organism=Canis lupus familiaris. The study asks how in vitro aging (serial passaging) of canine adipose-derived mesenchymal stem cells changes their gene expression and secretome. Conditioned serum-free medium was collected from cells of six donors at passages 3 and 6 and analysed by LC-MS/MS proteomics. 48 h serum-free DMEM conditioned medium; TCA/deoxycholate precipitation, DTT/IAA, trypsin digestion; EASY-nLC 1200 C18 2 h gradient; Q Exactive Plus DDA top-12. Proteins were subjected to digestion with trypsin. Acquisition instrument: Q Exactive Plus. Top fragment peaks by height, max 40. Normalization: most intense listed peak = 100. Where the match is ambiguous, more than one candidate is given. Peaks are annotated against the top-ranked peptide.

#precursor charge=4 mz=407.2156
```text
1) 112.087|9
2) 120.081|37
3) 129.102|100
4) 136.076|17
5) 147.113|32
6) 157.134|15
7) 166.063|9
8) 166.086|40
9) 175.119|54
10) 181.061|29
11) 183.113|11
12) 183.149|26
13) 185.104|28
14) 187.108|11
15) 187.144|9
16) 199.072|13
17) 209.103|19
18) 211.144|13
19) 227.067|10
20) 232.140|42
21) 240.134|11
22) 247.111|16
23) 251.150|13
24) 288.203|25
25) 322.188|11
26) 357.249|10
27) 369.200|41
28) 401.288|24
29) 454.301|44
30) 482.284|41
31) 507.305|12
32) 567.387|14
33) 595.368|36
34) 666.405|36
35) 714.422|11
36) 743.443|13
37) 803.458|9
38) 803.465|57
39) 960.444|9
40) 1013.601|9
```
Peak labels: [(112.087, "Imm-R-NH3"), (175.119, "y1"), (183.149, "internal PL-CO"), (185.104, "y3++"), (199.072, "a2"), (209.103, "internal HA"), (211.144, "internal PL"), (227.067, "b2"), (232.140, "y2"), (251.150, "internal LH"), (322.188, "internal LHA"), (369.200, "y3"), (482.284, "y4"), (507.305, "y9++"), (595.368, "y5"), (666.405, "y6"), (803.465, "y7"), (960.444, "b8"), (1013.601, "y9")]
Sequences that fit:
* [-17.0265]-QDEEKPLHALLHGR - almost certain
Mods: cyclisation to pyroglutamate on the N-terminus | Molecular formula: C71H112N22O22 | Precursor mass error: +0.7 ppm | Explained intensity: 50% | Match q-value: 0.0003 | Protein: Insulin-like growth factor-binding protein 5 (IGFBP5, A0A8I3S915) | Protein's organism: Canis lupus | Neutral mass: 1624.833 Da | Residues the ladder does not order: Q1-D2, E3-K5, P6-L7